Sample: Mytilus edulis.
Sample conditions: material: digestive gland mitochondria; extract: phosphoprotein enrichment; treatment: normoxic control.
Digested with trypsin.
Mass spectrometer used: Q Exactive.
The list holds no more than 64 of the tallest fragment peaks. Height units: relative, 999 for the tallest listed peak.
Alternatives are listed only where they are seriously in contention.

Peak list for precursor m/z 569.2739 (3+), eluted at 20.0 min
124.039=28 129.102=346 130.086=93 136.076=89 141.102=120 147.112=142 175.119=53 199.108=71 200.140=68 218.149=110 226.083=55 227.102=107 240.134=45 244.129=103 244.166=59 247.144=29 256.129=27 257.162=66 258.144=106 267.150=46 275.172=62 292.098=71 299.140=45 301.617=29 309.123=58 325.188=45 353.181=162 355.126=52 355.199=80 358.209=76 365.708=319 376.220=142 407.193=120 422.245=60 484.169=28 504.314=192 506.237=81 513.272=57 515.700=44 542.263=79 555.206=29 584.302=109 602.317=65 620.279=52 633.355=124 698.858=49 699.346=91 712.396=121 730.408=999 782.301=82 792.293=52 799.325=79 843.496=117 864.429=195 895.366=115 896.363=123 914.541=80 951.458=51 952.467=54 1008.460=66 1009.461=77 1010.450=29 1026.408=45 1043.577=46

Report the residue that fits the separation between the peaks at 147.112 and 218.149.
Spacing 71.037 -> alanine (A), residue mass 71.037.

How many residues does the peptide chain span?
16 residues in total.

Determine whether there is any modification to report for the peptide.
Yes - oxidation on M3.

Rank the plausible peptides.
SGM(+15.99)QNEEALPEKGTAK (0.99)

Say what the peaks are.
y1-18 (129.102), y1-17 (130.086), y1 (147.112), int. PE-28 (199.108), y2-18 (200.140), y2 (218.149), int. PE (227.102), int. EK-18 (240.134), int. EK (258.144), b3 (292.098), int. PEK (355.199), y4-18 (358.209), y7(2+) (365.708), y4 (376.220), y8(2+) (422.245), y5 (504.314), int. PEKGTA (584.302), y6 (633.355), y13-18(2+) (698.858), y13-17(2+) (699.346), y7-18 (712.396), y7 (730.408), b7 (792.293), b8-64 (799.325), y8 (843.496), y9 (914.541), b10-64 (1009.461), y10 (1043.577)